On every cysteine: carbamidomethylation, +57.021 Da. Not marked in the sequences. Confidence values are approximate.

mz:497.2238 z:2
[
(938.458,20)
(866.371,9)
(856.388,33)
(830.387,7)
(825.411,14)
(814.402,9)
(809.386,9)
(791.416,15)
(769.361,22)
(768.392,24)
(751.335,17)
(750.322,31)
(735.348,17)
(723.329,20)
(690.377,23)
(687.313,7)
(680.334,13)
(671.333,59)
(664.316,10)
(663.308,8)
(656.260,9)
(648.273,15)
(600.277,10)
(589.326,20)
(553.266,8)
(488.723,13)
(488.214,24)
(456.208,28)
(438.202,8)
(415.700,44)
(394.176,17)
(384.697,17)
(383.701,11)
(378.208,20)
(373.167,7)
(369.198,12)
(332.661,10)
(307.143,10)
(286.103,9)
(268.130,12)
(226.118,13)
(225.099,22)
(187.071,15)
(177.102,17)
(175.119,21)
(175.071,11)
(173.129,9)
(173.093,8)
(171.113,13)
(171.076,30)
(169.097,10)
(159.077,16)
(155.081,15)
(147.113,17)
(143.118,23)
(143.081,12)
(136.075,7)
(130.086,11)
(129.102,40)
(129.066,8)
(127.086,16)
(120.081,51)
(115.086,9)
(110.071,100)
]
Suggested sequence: HSLFDSCK
Reliability: probable
Mass error: -5.5 ppm
Matched intensity: 34%
Bond coverage: 6 of 7
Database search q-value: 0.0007
Source protein: Solute carrier family 15 member 4 (Slc15a4, O09014)
Position in protein: 292-299
Precursor neutral mass: 992.433 Da
Peaks accounted for: imm H 110.07; imm F 120.08; y(1)-H2O+ 129.10; y(1)-NH3+ 130.09; y(1)+ 147.11; b(2)+ 225.10; y(2)+ 307.14; y(3)+ 394.18; p-H2O++ 488.21; b(5)+ 600.28; y(5)+ 656.26; b(6)+ 687.31; y(6)-H2O+ 751.34; y(6)+ 769.36; y(7)+ 856.39

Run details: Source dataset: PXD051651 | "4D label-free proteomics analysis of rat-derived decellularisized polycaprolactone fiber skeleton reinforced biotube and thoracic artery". Source organism: Rattus norvegicus. Experimental condition: material: decellularized polycaprolactone fiber reinforced biotube. Digestion: trypsin. The measurements used Orbitrap Fusion as the mass spectrometer and HCD for fragmentation.